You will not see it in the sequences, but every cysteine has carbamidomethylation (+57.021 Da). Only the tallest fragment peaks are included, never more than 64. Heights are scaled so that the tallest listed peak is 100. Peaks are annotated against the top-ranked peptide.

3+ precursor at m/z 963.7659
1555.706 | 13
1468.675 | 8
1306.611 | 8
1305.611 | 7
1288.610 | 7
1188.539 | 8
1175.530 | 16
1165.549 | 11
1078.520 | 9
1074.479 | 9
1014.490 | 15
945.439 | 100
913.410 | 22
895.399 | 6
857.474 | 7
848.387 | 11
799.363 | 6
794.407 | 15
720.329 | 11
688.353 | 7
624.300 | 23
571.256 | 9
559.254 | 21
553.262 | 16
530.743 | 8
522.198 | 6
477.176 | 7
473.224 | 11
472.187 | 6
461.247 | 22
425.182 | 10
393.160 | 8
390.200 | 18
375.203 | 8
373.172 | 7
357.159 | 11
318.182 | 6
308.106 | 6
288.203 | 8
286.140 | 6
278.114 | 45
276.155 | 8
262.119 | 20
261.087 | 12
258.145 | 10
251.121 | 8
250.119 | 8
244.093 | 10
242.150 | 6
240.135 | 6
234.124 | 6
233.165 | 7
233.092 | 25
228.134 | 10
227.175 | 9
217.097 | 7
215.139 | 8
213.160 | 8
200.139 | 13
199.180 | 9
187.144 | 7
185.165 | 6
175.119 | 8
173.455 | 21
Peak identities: 276.155 (y_2); 390.200 (y_3); 553.262 (y_4); 624.300 (y_5); 794.407 (y_7); 1014.490 (y_9); 1305.611 (y_12); 1468.675 (y_13); 1555.706 (y_14); 278.114 (b_2); 425.182 (b_3); 258.145 (y_2-H2O); 373.172 (y_3-NH3); 261.087 (b_2-NH3); 522.198 (b_4-NH3); 250.119 (a_2); 242.150 (internal GIA); 375.203 (internal FNL); 1306.611 (y_12 13C)
Sequence: YNFNLMVDEAHSYGAYGYGIAYNEK
Est. probability: 90%
Modifications: none
Formula: C132H181N31O41S
Calculated monoisotopic mass: 2888.2752 Da
Error: +0.2 ppm
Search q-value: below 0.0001

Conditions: Organism of origin: Fusobacterium nucleatum subsp. nucleatum ATCC 23726. Recorded for this sample: strain: ATCC 23726; material: cells; genome: NZ_CP028109.1. Digestion: trypsin. Fragmentation by HCD; spectra measured on Orbitrap Fusion.